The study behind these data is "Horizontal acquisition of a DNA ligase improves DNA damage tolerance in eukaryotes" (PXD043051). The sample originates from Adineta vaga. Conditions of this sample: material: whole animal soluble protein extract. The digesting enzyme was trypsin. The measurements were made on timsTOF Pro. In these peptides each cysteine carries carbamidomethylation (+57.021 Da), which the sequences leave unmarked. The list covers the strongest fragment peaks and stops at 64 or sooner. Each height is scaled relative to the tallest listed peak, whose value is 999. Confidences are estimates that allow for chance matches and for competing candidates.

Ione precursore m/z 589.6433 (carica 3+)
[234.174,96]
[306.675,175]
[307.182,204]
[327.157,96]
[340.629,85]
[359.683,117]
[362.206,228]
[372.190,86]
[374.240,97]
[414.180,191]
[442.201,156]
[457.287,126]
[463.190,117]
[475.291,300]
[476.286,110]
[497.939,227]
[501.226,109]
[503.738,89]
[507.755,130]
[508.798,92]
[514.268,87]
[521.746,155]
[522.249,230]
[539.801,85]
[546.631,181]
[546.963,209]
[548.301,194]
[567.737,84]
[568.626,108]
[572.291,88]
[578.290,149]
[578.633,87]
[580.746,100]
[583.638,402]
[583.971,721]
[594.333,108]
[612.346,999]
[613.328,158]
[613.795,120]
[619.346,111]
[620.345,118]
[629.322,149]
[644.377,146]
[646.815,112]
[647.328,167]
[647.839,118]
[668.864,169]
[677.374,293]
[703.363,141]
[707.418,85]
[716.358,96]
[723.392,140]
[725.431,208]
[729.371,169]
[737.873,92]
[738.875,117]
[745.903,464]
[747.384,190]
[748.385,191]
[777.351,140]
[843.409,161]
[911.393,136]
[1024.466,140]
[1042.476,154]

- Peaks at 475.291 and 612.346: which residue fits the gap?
  The residue mass of histidine (H) is 137.059, which matches the gap of 137.055.

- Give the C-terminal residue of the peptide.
  K = lysine.

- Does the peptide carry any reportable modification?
  None.

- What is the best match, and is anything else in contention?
  EFHKEEELIHLSQK (prob. 99%)

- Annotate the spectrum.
  y(3) 362.206
y(4) 475.291
y(5) 612.346
y(5)++ 306.675
y(6) 725.431
y(10)++ 613.328
y(11)++ 677.374
y(12)++ 745.903
y(13)+++ 546.631
b(3) 414.180
b(8) 1042.476
b(8)++ 521.746
b(9)++ 578.290
b(10)++ 646.815
b(11)++ 703.363
y(5)-H2O 594.333
y(6)-H2O 707.418
y(9)-H2O++ 539.801
y(11)-NH3++ 668.864
b(5)-H2O++ 327.157
b(7)-H2O 911.393
b(8)-H2O 1024.466
b(12)-H2O++ 737.873
prec-H2O+++ 583.638
prec-NH3+++ 583.971
y(13)+++ M+1 546.963